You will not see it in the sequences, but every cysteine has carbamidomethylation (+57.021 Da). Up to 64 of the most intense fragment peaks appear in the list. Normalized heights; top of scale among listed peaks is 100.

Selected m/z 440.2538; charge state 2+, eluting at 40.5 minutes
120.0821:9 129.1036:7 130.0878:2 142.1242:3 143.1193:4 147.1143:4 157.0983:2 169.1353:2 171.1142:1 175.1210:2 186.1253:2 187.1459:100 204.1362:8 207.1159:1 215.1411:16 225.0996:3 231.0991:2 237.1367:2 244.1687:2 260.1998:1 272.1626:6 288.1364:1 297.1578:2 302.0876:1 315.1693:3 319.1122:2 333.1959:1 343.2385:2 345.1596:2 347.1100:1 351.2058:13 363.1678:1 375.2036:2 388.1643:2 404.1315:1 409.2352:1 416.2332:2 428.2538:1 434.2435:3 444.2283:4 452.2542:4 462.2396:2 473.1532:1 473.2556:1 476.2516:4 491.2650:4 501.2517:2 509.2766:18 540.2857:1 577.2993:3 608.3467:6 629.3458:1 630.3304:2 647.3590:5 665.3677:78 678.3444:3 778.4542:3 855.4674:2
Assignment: TLGVGTFGK
P(correct): 99%
Mods: none
Theoretical neutral mass: 878.4862 Da
Mass error: +7.8 ppm
Matched intensity: 83%
Observed mass: 878.493 Da
Residues the ladder does not order: none
Annotation:
y1	147.1143
y2	204.1362
y3	351.2058
y4	452.2542
y5	509.2766
y6	608.3467
y7	665.3677
y8	778.4542
b2	215.1411
b3	272.1626
b5	428.2538
y1-H2O	129.1036
y1-NH3	130.0878
y2-H2O	186.1253
y3-H2O	333.1959
y4-H2O	434.2435
y5-H2O	491.2650
y7-H2O	647.3590
a2	187.1459
a3	244.1687
int. LG-CO	143.1193
int. GV	157.0983
int. LG	171.1142
int. GVGT	315.1693
int. GTFG	363.1678
immonium F	120.0821

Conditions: Sample origin: Homo sapiens. The experiment used HCD for fragmentation.